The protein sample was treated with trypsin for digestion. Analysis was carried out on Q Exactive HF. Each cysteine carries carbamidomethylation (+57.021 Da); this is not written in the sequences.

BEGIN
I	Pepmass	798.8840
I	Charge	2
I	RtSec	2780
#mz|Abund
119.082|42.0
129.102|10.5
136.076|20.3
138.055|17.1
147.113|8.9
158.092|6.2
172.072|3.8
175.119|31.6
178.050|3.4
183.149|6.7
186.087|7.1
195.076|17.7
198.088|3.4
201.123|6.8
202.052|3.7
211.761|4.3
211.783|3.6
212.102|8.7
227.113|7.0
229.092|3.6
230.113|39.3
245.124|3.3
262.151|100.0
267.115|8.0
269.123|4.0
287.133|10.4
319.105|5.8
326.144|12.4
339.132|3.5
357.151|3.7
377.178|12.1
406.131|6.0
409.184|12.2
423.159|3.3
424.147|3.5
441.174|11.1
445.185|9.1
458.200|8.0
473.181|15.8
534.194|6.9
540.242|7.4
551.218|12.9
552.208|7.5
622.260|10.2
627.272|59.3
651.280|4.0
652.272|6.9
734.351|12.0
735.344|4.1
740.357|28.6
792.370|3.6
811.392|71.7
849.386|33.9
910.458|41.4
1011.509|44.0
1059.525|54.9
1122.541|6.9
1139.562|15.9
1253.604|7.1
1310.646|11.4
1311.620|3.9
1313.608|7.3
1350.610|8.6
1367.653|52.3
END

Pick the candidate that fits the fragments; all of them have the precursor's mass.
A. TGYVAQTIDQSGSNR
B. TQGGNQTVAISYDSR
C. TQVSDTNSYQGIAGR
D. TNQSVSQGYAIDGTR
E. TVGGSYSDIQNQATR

Best fit: B
Count of matched b and y ions: 1 for A, 16 for B, 3 for C, 2 for D and 2 for E.

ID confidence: 0.99
Assignments:
imm. Y 136.076
y1-NH3 158.092
internal-GN 172.072
y1 175.119
internal-QG 186.087
internal-TV 201.123
b2-H2O 212.102
internal-GGN 229.092
b2 230.113
y2-NH3 245.124
y2 262.151
b3-H2O 269.123
b3 287.133
b4-H2O 326.144
internal-QGGN 357.151
y3 377.178
b5-NH3 441.174
b5 458.200
y4 540.242
y5 627.272
y6 740.357
y7 811.392
y8 910.458
y9 1011.509
y10-NH3 1122.541
y10 1139.562
y11 1253.604
y12 1310.646
y13-NH3 1350.610
y13 1367.653